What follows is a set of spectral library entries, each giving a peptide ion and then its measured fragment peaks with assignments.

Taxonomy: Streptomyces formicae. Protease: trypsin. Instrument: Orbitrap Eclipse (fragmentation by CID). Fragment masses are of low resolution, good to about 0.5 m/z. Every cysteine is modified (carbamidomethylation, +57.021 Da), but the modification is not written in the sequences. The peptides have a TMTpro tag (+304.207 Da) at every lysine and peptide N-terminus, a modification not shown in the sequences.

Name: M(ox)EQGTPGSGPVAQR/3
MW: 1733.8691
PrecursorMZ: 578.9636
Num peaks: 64
230.13 21
323.24 61
331.12 23
340.98 22
355.01 98
356.04 63
356.99 154
420.14 37
423.21 47
424.16 28
425.14 25
425.58 54
430.22 43
433.75 25
434.21 197
434.71 391 y9 2+
435.22 117
451.27 53
452.24 26
464.94 83
473.73 47
475.04 108
483.15 22
485.00 29
491.07 24
497.04 32
499.23 22
516.92 62
525.84 68
526.39 163
543.20 79
543.81 178
544.26 91
552.43 70
552.94 77
554.97 60
557.16 78
561.01 999
562.25 62
563.03 347
566.87 131
567.36 164
569.74 265
570.23 337 y5
572.94 55
596.78 331
614.66 71
621.38 55
627.40 27 y6
720.41 25
728.29 24
771.36 36 y8
772.06 21
790.67 20
827.34 28
867.42 166 b5
868.46 213 y9
869.43 85 y9 isotope
996.43 28
997.45 20
999.45 45
1000.37 44
1001.48 42
1002.49 38
Assignment confidence: high, 99%

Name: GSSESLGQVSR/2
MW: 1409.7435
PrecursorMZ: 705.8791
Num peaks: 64
230.20 36
245.07 20 y2-NH3
262.03 19 y2
344.16 37 y3-NH3
361.30 37 y3
362.14 43 b1
424.22 54
433.14 35
449.22 42 b2
452.74 36
461.69 47
489.26 27 y4
529.17 37
536.28 32 b3
546.27 128 y5
575.28 47
659.36 60 y6
665.36 315 b4
666.92 35
679.27 31
681.84 42
684.87 35
687.90 71
690.81 91
697.00 684 precursor-H2O 2+
734.29 77 b5-H2O
746.40 343 y7
747.15 26
747.51 21
752.41 143 b5
837.47 24 a6
847.41 36 b6-H2O
865.42 186 b6
875.42 65 y8
922.49 99 b7
962.41 72 y9
1049.50 111 y10
1050.49 246 b8
1106.48 75
1149.64 122 b9
1178.62 49
1179.51 46
1181.61 217
1182.58 40
1235.63 39
1236.66 195 b10
1237.55 70 b10 isotope
1249.58 165
1250.61 871
1251.07 38
1251.61 267
1252.60 337
1253.63 999
1254.61 797
1255.17 40
1255.64 812
1256.62 697
1257.09 47
1257.65 101
1280.67 25
1281.63 42
1282.64 79
1283.57 37
1284.59 30
Assignment confidence: high, 99%